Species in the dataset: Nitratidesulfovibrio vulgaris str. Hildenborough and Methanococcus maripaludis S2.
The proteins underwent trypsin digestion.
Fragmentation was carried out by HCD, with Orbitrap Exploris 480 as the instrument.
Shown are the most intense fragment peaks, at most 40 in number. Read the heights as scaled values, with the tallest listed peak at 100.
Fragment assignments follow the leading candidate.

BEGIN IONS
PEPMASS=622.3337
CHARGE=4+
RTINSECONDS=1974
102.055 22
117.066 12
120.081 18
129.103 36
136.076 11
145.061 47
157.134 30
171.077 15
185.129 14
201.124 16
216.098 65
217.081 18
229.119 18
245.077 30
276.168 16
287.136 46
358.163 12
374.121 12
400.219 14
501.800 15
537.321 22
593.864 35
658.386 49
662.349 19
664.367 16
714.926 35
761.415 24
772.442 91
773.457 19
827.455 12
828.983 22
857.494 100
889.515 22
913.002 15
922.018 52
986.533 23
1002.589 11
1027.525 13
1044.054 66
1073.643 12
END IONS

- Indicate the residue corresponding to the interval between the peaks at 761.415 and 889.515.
  A gap of 128.100 fits lysine (K), residue mass 128.095.

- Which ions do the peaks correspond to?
  y2 at 276.168; y5 at 662.349; y6 at 761.415; y7 at 889.515; y8 at 1002.589; y8++ at 501.800; y9 at 1073.643; y9++ at 537.321; y10++ at 593.864; y11++ at 658.386; y12++ at 714.926; y13++ at 772.442; y14++ at 828.983; y15++ at 857.494; y16++ at 922.018; y17++ at 986.533; y18++ at 1044.054; b2 at 145.061; b3 at 216.098; b4 at 287.136; b5 at 400.219; y16-H2O++ at 913.002; a2 at 117.066; int. AI-CO at 157.134; int. AI at 185.129; int. ID-CO at 201.124; int. DE-CO at 217.081; int. ID at 229.119; int. DE at 245.077; int. IDE at 358.163; int. DEE at 374.121; Imm-E at 102.055

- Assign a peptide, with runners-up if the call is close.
  SGAAIDEEGLDLELALKVKEETR (confidence 99%)